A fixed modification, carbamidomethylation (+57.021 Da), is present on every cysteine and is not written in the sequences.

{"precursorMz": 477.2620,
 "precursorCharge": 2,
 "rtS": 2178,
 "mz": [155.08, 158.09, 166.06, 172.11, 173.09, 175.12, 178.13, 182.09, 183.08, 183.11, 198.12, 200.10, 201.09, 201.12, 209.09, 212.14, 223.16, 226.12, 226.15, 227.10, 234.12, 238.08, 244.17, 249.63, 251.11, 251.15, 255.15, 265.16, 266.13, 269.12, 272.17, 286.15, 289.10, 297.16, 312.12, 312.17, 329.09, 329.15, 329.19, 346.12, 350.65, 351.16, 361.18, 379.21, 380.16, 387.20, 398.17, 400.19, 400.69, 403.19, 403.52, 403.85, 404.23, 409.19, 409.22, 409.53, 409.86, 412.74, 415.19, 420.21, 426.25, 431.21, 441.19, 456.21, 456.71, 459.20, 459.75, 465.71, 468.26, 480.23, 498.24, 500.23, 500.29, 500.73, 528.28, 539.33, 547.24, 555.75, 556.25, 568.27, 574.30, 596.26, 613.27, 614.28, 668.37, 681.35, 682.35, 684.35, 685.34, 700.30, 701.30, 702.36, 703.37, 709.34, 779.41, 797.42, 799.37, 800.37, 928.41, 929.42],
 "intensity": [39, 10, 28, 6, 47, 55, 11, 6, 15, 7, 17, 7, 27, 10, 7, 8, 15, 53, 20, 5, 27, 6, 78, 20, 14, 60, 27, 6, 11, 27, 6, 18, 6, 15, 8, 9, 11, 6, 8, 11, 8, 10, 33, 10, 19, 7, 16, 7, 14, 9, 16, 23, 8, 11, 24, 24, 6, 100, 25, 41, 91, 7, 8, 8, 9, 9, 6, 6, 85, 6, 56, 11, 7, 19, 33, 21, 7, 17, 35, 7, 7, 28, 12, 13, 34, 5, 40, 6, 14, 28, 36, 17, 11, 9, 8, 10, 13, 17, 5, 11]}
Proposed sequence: EREIPGPR, 0.99
Elemental formula: C40H68N14O13
Monoisotopic mass: 952.5090 Da
Bond coverage: 7 of 7
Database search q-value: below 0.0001
Source protein: Lipoprotein, putative (SPO2738, Q5LPW1)
Protein's organism: Ruegeria pomeroyi
Measured neutral mass: 952.509 Da
Residues whose order the peaks leave open: none
Peak annotations: 412.74 y7++, 426.25 y4, 468.26 prec-H2O++, 175.12 y1, 682.35 b6, 668.37 y6, 528.28 b4, 255.15 y2-NH3, 269.12 b2-NH3, 415.19 b3, 409.22 y4-NH3, 539.33 y5, 286.15 b2, 398.17 b3-NH3, 158.09 y1-NH3, 312.17 y3-NH3, 329.19 y3, 779.41 b7, 500.29 a4, 387.20 a3, 272.17 y2

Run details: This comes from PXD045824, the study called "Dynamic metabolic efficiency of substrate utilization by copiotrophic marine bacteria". The study covers Alteromonas macleodii and Ruegeria pomeroyi DSS-3. Sample details: strain: DSS-3; material: cells; medium: acetate. The sample was digested using trypsin. For these measurements the instrument was Orbitrap Fusion.